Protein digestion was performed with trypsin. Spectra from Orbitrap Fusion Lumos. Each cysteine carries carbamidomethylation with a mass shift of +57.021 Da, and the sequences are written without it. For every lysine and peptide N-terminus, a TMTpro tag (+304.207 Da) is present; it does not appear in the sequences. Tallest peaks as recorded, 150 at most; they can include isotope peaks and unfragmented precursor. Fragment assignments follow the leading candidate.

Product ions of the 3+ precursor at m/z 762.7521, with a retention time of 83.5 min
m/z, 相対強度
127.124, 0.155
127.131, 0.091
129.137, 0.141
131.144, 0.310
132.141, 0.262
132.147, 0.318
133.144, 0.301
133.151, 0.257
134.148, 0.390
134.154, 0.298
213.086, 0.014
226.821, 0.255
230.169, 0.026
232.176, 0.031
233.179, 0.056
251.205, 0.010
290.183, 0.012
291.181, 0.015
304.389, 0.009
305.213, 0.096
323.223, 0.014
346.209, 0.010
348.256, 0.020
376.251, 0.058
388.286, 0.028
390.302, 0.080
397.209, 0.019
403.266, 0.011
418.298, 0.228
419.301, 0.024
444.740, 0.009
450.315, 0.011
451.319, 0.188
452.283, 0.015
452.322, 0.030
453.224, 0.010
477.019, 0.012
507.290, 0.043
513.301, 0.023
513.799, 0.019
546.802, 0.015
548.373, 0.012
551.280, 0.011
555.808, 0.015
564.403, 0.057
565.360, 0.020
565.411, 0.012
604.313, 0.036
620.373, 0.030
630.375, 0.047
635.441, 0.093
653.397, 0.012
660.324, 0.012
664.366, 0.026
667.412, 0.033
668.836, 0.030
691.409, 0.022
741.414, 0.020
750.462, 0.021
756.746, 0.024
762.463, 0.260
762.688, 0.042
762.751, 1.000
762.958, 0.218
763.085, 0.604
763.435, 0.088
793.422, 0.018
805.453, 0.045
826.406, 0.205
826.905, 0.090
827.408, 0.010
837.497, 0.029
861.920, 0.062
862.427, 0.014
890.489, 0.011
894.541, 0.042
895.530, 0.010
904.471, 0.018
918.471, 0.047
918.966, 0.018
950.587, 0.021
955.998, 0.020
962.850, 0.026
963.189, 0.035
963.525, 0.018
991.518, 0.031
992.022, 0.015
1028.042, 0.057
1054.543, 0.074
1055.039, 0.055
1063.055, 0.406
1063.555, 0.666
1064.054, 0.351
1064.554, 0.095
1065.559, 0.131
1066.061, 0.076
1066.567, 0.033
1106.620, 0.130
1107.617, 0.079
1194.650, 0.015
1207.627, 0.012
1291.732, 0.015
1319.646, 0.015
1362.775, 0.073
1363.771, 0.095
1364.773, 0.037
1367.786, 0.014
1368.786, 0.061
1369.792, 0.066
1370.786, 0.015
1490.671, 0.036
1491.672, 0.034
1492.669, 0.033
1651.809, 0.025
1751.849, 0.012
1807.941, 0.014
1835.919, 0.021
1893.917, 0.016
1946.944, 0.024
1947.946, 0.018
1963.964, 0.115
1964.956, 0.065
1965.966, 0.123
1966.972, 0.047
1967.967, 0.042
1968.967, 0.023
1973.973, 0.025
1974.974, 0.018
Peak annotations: 451.319 (y1 +K); 564.403 (y2 +L); 635.441 (y3 +A); 750.462 (y4 +D); 837.497 (y5 +S); 950.587 (y6 +L); 1194.650 (y8 +DE); 890.489 (y13(2+)); 955.998 (y14(2+) +M); 376.251 (b1 +A); 507.290 (b2 +M); 620.373 (b3 +L); 691.409 (b4 +A); 805.453 (b5 +N); 546.802 (b7(2+) +MR); 1207.627 (b8 +D); 604.313 (b8(2+)); 668.836 (b9(2+) +E); 1651.809 (b12 +LSD); 826.406 (b12(2+)); 861.920 (b13(2+) +A); 1835.919 (b14 +L); 918.471 (b14(2+)); 1319.646 (b9-NH3); 660.324 (b9-NH3(2+)); 348.256 (a1); 1807.941 (a14); 756.746 (prec-H2O(3+)); 762.751 (prec(3+)); 305.213 (intact tag); 127.124 (reporter ion); 127.131 (reporter ion); 129.137 (reporter ion); 131.144 (reporter ion); 132.141 (reporter ion); 132.147 (reporter ion); 133.144 (reporter ion); 133.151 (reporter ion); 134.148 (reporter ion); 134.154 (reporter ion); 452.322 (y1+i); 565.411 (y2+i); 763.085 (prec(3+)+i); 826.905 (b12(2+)+i); 827.408 (b12(2+)+2i); 862.427 (b13(2+)+i); 918.966 (b14(2+)+i)
Rank 1: AMLANMRDELSDALK
Assignment confidence: 99%
Modifications: only the fixed ones
Calculated monoisotopic mass: 2285.2369 Da
Precursor mass error: -1.0 ppm
Explained intensity: 52%
Backbone bonds with an ion: 13 of 14
Observed mass: 2285.234 Da
Order not fixed by the main ion series: M6-R7